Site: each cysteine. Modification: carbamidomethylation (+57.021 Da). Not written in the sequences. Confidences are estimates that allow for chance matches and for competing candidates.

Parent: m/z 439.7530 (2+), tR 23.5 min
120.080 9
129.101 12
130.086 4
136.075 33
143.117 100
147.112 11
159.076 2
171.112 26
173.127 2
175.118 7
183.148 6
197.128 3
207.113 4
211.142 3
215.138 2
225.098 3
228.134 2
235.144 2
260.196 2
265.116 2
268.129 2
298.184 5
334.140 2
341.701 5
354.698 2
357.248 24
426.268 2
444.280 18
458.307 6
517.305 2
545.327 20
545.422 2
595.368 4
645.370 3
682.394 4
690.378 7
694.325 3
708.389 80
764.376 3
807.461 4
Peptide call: AVYTSPIK
Est. probability: 99%
Mods: none | Chemical formula: C41H67N9O12 | Calculated monoisotopic mass: 877.4909 Da | Neutral mass: 877.491 Da | Order not fixed by the main ion series: none
What each peak is:
- 147.112: y1
- 260.196: y2
- 357.248: y3
- 444.280: y4
- 545.327: y5
- 708.389: y6
- 354.698: y6 2+
- 807.461: y7
- 171.112: b2
- 129.101: y1-H2O
- 130.086: y1-NH3
- 426.268: y4-H2O
- 690.378: y6-H2O
- 143.117: a2
- 183.148: PI-CO internal
- 211.142: PI internal
- 265.116: YT internal
- 136.075: immonium Y

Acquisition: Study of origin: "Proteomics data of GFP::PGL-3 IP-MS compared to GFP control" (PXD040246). Sample organism: Caenorhabditis elegans. Conditions of this sample: material: embryos; treatment: heat stress (26 °C); extract: GFP-Trap immunoprecipitation. The sample was digested using trypsin. Acquisition details: instrument Orbitrap Exploris 480, fragmentation HCD.